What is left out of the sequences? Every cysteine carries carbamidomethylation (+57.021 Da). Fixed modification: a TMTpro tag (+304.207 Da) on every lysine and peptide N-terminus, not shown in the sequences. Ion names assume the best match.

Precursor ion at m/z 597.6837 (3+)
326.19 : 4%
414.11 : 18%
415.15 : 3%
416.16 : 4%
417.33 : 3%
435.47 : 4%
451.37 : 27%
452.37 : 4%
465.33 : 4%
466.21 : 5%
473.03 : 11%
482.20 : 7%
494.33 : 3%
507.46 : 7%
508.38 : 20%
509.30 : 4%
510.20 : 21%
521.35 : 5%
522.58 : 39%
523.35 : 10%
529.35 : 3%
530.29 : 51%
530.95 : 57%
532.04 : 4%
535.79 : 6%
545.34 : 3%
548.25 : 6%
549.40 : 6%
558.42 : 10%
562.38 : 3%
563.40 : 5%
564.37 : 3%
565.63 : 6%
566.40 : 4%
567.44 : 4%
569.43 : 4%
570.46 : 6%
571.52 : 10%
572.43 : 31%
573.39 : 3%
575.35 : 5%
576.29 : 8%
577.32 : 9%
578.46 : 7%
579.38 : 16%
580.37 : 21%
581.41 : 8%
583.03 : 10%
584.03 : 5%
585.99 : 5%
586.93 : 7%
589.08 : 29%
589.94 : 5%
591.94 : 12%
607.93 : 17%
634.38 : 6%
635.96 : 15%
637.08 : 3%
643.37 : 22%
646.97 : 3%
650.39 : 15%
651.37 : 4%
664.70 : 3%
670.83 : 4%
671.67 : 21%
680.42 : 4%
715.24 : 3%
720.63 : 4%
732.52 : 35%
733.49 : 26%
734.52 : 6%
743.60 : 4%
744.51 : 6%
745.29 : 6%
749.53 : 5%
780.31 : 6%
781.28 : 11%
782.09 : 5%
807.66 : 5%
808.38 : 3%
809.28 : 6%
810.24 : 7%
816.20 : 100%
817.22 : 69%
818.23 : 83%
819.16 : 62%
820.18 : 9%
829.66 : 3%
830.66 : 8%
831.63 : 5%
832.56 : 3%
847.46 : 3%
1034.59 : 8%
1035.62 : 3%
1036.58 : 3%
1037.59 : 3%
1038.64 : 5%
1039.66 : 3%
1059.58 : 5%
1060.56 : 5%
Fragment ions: y1 +K 451.37, y2 +A 522.58, y4 +PI 732.52, y5 +D 847.46, y7(2+) +GR 530.95, y9(2+) +GP 607.93, b4 577.32, b5 +G 634.38, b8(2+) +PGR 473.03, b9 +D 1059.58, b9(2+) 530.29, prec-H2O(3+) 591.94, y1+i 452.37
Peptide candidates:
#1 GTGGGPGRDPIAK (secure, 99%)
Modified residues: only the fixed ones; Precursor mass error: -0.2 ppm; Intensity explained: 23%; Bond coverage: 7 of 12; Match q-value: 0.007; Protein match: A-kinase anchoring protein 17A (Akap17a, F1MAF2); Species: Rattus norvegicus; Precursor neutral mass: 1790.029 Da; Order not shown by the fragments: G1-G4, G7-R8, P10-I11

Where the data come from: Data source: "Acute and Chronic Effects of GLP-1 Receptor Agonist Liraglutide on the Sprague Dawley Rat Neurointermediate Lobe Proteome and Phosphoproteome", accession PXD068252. This one is from Rattus norvegicus. Study of how the GLP-1 receptor agonist liraglutide changes the proteome and phosphoproteome of the rat neurointermediate lobe of the pituitary. Male and female rats received liraglutide or saline vehicle, either once (4 h) or daily for 14 days. Samples were TMT-labelled, pooled and fractionated. Sample conditions: material: neurointermediate lobe of pituitary; strain: Sprague Dawley; fraction: 12. Digest: trypsin. For these measurements the instrument was Orbitrap Fusion Lumos and fragmentation was done by CID. Fragments were measured at unit resolution, so match them within 0.5 m/z.